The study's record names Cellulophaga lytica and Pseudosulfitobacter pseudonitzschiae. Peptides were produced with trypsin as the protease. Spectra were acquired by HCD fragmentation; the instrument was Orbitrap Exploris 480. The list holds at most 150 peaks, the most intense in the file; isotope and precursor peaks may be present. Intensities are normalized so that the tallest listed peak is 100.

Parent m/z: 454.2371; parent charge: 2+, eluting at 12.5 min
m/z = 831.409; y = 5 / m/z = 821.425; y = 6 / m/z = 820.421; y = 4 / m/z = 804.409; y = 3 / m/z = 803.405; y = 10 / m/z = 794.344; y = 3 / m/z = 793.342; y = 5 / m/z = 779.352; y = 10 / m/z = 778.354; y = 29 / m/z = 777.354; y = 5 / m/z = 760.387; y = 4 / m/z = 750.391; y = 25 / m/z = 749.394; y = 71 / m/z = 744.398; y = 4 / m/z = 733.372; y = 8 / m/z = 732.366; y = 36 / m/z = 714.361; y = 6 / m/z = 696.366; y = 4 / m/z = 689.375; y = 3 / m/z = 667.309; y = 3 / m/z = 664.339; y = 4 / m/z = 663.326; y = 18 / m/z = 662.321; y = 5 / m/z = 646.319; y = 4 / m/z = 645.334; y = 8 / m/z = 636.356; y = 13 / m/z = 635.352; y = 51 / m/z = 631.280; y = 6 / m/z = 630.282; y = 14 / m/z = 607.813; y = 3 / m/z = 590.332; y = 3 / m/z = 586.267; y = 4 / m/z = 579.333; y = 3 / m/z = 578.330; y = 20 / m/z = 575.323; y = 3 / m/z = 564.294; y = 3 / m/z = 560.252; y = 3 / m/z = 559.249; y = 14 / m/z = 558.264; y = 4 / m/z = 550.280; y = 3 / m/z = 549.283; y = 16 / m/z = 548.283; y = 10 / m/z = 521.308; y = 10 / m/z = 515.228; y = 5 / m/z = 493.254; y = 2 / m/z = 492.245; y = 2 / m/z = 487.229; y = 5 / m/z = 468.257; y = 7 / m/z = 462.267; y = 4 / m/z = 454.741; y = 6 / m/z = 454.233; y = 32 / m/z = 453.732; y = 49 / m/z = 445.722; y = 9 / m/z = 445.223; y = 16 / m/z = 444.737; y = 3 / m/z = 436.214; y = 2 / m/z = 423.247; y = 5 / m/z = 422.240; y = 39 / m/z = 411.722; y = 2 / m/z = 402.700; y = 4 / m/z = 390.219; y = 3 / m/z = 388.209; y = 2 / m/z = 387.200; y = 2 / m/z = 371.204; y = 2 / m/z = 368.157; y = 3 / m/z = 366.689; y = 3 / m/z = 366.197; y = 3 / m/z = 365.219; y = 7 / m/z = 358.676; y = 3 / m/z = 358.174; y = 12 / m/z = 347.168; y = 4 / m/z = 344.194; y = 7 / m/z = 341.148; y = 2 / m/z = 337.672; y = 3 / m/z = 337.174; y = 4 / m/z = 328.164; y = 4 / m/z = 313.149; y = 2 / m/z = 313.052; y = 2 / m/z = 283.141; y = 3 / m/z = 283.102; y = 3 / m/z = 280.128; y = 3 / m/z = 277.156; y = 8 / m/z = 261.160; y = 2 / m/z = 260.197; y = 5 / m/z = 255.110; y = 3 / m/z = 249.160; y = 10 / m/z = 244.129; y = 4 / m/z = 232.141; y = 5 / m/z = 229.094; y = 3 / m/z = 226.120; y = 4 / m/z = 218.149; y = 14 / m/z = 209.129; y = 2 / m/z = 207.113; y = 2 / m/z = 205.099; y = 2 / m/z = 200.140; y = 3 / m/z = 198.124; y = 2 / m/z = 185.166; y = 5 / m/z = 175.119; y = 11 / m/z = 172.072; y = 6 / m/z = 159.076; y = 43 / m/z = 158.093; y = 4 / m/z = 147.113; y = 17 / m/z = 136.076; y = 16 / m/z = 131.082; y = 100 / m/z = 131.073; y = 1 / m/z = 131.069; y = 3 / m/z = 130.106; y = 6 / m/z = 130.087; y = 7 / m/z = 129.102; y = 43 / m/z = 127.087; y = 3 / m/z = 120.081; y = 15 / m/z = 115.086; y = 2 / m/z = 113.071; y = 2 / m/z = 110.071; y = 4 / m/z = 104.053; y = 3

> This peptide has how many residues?
Length: 10 residues.

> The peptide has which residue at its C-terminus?
Lysine (K).

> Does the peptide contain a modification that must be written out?
No modifications to list.

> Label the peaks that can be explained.
147.113: y1, 218.149: y2, 365.219: y3, 422.240: y4, 521.308: y5, 261.160: y5²⁺, 578.330: y6, 635.352: y7, 749.394: y8, 159.076: b2, 129.102: y1-H2O, 130.087: y1-NH3, 200.140: y2-H2O, 732.366: y8-NH3, 366.689: y8-NH3²⁺, 803.405: y9-NH3, 255.110: b3-H2O, 131.082: a2, 454.233: precursor²⁺, 172.072: internal-NG, 205.099: internal-GF, 229.094: internal-NGG, 328.164: internal-NGGV, 120.081: immonium F, 130.106: y1-H2O isotope, 423.247: y4 isotope, 579.333: y6 isotope, 636.356: y7 isotope, 733.372: y8-NH3 isotope, 750.391: y8 isotope, 804.409: y9-NH3 isotope

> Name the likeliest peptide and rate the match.
SANGGVGFAK (confidence 99%)
Likely also present: KDNPFER/2 at m/z 453.23, with 175.119: y1, 244.129: b2, 358.174: b3, 548.283: y4, 662.321: y5, 777.354: y6